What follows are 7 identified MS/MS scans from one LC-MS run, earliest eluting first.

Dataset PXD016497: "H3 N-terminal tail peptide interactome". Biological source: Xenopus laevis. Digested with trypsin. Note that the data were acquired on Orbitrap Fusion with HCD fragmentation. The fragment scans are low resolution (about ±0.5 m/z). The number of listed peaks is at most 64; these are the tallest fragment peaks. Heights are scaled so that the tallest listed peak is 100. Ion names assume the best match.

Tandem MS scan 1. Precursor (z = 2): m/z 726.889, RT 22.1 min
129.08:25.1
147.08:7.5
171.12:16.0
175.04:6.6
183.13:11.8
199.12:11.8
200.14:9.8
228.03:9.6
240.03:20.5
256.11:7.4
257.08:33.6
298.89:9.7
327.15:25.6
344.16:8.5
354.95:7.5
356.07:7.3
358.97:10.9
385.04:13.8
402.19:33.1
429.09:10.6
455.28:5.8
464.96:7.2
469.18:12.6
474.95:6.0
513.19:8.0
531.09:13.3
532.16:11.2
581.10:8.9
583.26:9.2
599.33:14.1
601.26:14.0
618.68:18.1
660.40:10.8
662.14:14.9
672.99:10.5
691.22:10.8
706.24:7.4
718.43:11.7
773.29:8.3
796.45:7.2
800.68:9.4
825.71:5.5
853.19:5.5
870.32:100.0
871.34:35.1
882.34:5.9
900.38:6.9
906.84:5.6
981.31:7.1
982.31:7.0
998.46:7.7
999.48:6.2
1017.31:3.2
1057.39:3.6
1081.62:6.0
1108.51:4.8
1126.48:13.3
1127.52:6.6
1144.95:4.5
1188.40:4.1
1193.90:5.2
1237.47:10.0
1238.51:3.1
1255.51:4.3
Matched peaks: y1-H2O = 129.08, y1 = 147.08, a2 = 171.12, b2 = 199.12, b3 = 327.15, y4 = 402.19, b4 = 455.28, y5-H2O = 513.19, y5 = 531.09, b5 = 583.26, y6 = 660.40, y7 = 773.29, y8 = 870.32, y8 isotope = 871.34, y9 = 998.46, y9 isotope = 999.48, y10-H2O = 1108.51, y10 = 1126.48, y10 isotope = 1127.52, y11-NH3 = 1237.47, y11-NH3 isotope = 1238.51
Match: VVQQQPLEEPSAK
Conf.: 99%
Backbone bonds with an ion: 9 of 12
Protein match: Integrator complex subunit 4 (ints4, Q68F70)

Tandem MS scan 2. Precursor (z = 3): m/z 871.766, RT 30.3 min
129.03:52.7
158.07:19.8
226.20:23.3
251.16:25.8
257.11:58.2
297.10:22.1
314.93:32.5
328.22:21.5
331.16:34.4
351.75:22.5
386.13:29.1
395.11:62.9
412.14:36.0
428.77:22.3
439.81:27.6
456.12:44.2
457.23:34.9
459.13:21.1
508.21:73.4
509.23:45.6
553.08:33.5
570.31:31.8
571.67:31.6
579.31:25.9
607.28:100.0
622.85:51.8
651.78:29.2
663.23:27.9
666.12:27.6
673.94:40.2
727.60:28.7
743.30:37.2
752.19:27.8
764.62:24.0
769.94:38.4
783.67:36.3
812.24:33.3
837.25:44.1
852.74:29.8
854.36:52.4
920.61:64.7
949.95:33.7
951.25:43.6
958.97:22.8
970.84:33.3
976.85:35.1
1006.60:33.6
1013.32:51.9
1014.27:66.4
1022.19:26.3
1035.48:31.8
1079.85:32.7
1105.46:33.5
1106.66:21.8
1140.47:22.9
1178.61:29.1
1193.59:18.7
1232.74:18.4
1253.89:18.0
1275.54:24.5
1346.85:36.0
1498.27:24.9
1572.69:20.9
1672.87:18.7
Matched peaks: y1-H2O = 129.03, b3^2+ = 158.07, b3-H2O = 297.10, b3 = 314.93, y3 = 331.16, b4 = 386.13, y4 = 459.13, b6 = 570.31, y15^2+ = 673.94, y18^2+ = 837.25, b20^2+ = 970.84, y12 = 1105.46, y12 isotope = 1106.66, y14 = 1275.54, y15 = 1346.85, y18 = 1672.87
Match: AENAAIQQDTPQAAVADSSAASGKPSK
Conf.: 90%
Backbone bonds with an ion: 10 of 26
Protein match: ATPase family AAA domain-containing protein 5 isoform X1 (atad5.L, A0A8J1LW67)

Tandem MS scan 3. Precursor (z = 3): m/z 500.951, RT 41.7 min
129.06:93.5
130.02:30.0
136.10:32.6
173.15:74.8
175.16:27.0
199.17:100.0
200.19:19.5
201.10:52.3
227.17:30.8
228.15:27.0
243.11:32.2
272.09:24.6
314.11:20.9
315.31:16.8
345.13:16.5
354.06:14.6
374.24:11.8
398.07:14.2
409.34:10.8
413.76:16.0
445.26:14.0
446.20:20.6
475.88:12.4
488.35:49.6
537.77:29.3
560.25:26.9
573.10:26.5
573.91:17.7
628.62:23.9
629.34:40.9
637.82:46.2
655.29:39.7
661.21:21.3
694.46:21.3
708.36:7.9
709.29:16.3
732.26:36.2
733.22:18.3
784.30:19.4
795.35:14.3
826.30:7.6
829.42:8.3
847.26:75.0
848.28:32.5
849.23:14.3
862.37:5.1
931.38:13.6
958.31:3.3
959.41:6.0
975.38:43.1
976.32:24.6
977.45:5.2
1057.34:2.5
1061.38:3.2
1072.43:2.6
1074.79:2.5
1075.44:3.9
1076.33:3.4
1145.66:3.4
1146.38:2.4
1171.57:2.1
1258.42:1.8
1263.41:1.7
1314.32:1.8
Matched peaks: y3^2+ = 173.15, y1 = 175.16, a2 = 199.17, b2 = 227.17, y3 = 345.13, y4 = 446.20, y9^2+ = 488.35, y10^2+ = 537.77, y5 = 560.25, y11^2+ = 573.10, y12^2+ = 637.82, y6 = 661.21, y13^2+ = 694.46, y7 = 732.26, y7 isotope = 733.22, y8 = 847.26, y8 isotope = 848.28, y9-NH3 = 958.31, y9 = 975.38, y9 isotope = 976.32, y10-NH3 = 1057.34, y11 = 1145.66
Match: LLEAVKDATNTGIR
Conf.: 99%
Backbone bonds with an ion: 12 of 13

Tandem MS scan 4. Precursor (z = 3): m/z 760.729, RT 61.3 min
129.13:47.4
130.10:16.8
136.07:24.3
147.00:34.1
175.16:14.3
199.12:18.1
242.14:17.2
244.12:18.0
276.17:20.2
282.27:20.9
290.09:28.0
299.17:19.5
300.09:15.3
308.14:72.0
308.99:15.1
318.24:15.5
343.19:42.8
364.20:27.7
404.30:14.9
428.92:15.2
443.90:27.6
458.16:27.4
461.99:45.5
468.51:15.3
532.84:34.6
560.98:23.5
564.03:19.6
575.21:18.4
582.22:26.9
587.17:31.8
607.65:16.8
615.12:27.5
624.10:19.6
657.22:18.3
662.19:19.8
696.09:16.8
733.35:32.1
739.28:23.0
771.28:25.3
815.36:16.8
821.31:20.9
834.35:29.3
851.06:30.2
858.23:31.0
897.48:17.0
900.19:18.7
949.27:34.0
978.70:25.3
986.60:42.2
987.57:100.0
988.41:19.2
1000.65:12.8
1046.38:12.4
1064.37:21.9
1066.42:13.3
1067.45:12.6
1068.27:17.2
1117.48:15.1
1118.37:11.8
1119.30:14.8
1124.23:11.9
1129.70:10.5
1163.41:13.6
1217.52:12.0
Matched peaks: y1-H2O = 129.13, y1 = 147.00, y2-H2O = 242.14, b3-H2O = 290.09, b3 = 308.14, b10^2+ = 532.84, b11^2+ = 582.22, y5 = 587.17, y7 = 771.28, b8 = 821.31, b9 = 949.27, y9 = 986.60, b10-H2O or y19-H2O^2+ = 1046.38, b10 = 1064.37, y10 = 1117.48, y10 isotope = 1118.37, b11 = 1163.41
Match: GLHPDSVDKDVMNTAIQQAIK
Conf.: 99%
Backbone bonds with an ion: 9 of 20

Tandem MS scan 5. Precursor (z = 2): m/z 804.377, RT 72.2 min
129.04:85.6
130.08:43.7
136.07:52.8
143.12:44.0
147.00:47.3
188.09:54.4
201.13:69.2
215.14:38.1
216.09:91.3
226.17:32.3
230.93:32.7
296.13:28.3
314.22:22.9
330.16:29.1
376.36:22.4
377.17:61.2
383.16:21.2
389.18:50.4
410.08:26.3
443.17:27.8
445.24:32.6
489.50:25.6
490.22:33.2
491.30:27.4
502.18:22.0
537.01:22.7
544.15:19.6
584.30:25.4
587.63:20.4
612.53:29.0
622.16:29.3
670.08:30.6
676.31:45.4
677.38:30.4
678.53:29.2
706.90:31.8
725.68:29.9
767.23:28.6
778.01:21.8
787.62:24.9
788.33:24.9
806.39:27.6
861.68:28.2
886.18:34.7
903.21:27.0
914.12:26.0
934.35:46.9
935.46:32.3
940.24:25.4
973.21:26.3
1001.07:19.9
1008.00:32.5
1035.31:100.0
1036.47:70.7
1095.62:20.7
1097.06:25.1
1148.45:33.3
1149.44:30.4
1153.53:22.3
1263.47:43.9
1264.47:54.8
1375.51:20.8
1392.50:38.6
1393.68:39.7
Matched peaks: y1-H2O = 129.04, y1 = 147.00, a2 = 188.09, b2 = 216.09, y3 = 377.17, b4-NH3 = 443.17, y4 = 490.22, y5 = 676.31, y6-NH3 = 788.33, y7 = 934.35, y7 isotope = 935.46, y8 = 1035.31, y8 isotope = 1036.47, y9 = 1148.45, y9 isotope = 1149.44, y10 = 1263.47, y11-NH3 = 1375.51, y11 = 1392.50, y11 isotope = 1393.68
Match: NTEDLTEEWLTEK
Conf.: 99%
Backbone bonds with an ion: 9 of 12

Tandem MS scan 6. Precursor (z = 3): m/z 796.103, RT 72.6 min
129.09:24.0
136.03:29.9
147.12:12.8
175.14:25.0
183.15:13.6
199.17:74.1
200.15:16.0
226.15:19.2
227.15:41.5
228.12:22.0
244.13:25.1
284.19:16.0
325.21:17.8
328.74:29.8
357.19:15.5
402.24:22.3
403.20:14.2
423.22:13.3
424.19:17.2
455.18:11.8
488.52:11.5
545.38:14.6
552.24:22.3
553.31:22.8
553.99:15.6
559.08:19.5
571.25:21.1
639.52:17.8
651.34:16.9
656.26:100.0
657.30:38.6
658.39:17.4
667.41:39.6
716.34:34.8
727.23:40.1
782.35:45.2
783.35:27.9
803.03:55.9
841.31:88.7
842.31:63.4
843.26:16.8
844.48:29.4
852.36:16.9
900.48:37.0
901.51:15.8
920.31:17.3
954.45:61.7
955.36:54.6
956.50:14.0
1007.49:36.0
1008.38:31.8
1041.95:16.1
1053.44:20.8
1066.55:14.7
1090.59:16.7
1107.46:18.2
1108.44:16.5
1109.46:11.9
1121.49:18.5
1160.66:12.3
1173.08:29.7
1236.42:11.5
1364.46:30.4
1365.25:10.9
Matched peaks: y1 = 175.14, a2 = 199.17, b2 = 227.15, y6^2+ = 328.74, b4-H2O = 424.19, b10^2+ = 545.38, b5-H2O = 553.31, y5 = 559.08, b5 = 571.25, b6-NH3 = 651.34, y6 = 656.26, y6 isotope = 657.30, b12^2+ = 667.41, y7 = 727.23, b7 = 782.35, b7 isotope = 783.35, y15^2+ = 803.03, y8 = 841.31, y9 = 954.45, b20^2+ = 1041.95, y10 = 1053.44
Match: LLSKEPNPPIDEVINAPGVVER
Conf.: 99%
Backbone bonds with an ion: 12 of 21
Protein match: Importin subunit alpha (kpna6.L, Q70PC5)

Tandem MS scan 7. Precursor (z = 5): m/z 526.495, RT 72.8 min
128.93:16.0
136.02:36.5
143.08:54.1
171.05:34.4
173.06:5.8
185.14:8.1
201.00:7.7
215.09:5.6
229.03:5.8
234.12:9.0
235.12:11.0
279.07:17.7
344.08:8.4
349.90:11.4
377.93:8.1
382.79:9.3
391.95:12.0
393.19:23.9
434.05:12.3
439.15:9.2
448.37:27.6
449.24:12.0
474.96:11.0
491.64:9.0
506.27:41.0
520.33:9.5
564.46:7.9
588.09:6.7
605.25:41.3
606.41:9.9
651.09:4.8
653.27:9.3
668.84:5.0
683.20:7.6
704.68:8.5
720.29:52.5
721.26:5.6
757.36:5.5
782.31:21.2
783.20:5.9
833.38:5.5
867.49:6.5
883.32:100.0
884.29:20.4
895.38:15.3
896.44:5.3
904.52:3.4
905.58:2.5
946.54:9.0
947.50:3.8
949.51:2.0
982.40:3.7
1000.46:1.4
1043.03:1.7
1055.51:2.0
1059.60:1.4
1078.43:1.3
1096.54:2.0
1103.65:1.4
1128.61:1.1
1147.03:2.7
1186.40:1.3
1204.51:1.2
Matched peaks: y1-H2O = 128.93, a2 = 215.09, y2 = 234.12, y3-H2O = 344.08, b8^2+ = 391.95, b4-NH3 = 439.15, b9^2+ = 448.37, a7 = 653.27, y12^2+ = 704.68, b8 = 782.31, b8 isotope = 783.20, y7 = 833.38, b9 = 895.38, b9 isotope = 896.44, y8 = 946.54, y8 isotope = 947.50, y9 = 1059.60
Match: IEGRPGATLPPMDFSILETKLKSK
Conf.: 90%
Backbone bonds with an ion: 7 of 23
Protein match: Pyruvate carboxylase (LOC108715122, A0A1L8GCZ4)